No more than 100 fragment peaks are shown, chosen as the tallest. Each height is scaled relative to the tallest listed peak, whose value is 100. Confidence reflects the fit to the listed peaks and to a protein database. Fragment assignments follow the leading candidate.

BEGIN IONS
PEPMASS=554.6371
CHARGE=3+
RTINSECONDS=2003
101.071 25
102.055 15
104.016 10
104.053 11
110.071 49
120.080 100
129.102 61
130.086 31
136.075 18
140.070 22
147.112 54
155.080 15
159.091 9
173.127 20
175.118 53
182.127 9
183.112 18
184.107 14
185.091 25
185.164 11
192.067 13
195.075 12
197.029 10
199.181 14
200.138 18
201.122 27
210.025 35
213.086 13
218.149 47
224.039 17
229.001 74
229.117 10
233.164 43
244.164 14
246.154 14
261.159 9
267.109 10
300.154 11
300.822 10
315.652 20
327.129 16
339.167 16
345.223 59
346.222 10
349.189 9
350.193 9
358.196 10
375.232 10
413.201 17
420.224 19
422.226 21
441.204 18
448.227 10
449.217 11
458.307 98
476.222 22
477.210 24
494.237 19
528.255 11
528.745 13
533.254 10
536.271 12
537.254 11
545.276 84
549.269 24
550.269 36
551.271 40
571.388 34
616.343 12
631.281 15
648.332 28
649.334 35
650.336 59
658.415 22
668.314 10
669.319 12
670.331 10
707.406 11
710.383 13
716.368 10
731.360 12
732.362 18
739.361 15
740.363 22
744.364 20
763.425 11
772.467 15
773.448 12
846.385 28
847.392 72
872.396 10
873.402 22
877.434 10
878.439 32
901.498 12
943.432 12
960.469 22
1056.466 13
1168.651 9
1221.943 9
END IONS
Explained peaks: y1+ +R at 175.118 | y2+ +A at 246.154 | y3+ +V at 345.223 | y4+ +I at 458.307 | y5+ +L at 571.388 | y6+ +S at 658.415 | y7+ +N at 772.467 | y8+ +E at 901.498 | y11+ +PGL at 1168.651 | b4+ at 494.237 | b3-H2O+ at 339.167 | b4-H2O+ at 476.222 | b4-NH3+ at 477.210 | b6-NH3+ at 631.281 | b6-H2O++ at 315.652 | b7-NH3+ at 744.364 | b8-NH3+ at 873.402 | b10-H2O++ at 537.254 | b12-H2O++ at 650.336 | a1+ at 101.071 | a2+ at 200.138 | GLE internal at 300.154 | immonium E at 102.055 | immonium H at 110.071
Suggested sequence: QVEHPGLENSLIVAR
Assignment confidence: 99%
Mods: none | Elemental formula: C72H120N22O23 | Mass error: -0.1 ppm | Share of listed intensity explained: 29% | Bonds covered: 9 of 14 | Measured neutral mass: 1660.889 Da | Order taken from the database: Q1-H4, P5-L7

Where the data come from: For digestion, trypsin was used. Instrument used: Q Exactive HF.